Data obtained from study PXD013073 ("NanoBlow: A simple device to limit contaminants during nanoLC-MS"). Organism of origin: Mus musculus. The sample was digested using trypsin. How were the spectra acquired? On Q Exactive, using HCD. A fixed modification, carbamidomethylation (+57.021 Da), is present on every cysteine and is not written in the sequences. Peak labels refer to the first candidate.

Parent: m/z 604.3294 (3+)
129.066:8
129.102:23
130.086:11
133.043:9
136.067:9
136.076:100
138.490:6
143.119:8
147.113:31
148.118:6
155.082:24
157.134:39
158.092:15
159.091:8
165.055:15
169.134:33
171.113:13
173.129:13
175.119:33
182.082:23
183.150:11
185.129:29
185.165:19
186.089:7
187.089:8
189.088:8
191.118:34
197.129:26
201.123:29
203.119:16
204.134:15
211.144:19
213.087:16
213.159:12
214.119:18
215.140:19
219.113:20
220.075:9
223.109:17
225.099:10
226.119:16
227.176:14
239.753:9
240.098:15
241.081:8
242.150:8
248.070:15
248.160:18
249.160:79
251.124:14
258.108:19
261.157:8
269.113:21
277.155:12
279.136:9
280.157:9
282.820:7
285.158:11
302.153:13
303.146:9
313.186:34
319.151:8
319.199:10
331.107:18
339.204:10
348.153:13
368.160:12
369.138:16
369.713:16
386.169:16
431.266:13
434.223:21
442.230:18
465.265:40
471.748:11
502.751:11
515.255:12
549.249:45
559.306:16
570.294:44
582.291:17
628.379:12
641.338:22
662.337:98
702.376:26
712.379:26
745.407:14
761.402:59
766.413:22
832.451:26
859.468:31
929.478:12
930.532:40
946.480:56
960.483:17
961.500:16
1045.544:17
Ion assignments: 662.337 y6, 761.402 y7, 946.480 y9, 549.249 y5, 570.294 b5, 157.134 a2, 313.186 b3, 147.113 y1, 185.129 b2, 832.451 y8, 129.102 y1-H2O, 766.413 b7, 434.223 y4, 248.160 y2, 442.230 b4, 1045.544 y10, 386.169 internal-QEQ, 961.500 b9-H2O, 130.086 y1-NH3, 285.158 internal-VNA, 319.199 y3
ID: ALQEQPVVNAVIDDATK
Confidence: 99%
Next best: nothing close
Elemental formula: C78H131N21O28; Calculated mass: 1809.9472 Da; Error: +10.6 ppm; Matched intensity: 33%; Bonds covered: 14 of 16; Organism: Mus musculus; Measured neutral mass: 1809.966 Da; Peptide ends: one end was not made by the enzyme